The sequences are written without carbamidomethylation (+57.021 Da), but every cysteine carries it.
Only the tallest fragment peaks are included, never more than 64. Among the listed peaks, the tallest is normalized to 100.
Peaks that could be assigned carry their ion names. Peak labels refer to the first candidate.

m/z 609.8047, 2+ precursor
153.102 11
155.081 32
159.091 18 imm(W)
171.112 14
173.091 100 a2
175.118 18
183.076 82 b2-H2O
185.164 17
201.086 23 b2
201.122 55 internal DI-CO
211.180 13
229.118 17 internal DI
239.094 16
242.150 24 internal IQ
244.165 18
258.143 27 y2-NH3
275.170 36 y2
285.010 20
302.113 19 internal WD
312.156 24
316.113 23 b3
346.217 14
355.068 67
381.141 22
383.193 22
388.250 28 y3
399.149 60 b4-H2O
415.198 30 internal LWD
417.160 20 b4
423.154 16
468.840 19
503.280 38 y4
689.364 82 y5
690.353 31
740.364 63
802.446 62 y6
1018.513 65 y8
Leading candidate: [+42.0106]-SADTLWDIQK (99%)
Modified residues: acetylation on the N-terminus
Molecular formula: C54H83N13O19
Calculated mass: 1217.5928 Da
Intensity explained: 65%
Backbone bonds with an ion: 7 of 9

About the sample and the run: Organism of origin: Homo sapiens. Sample details: material: monocyte culture supernatant (secretome); method: SDS-PAGE in-gel digest, nanoLC-MS/MS Q Exactive HCD, label-free. Peptides were generated by digestion with trypsin. Fragmentation was carried out by HCD.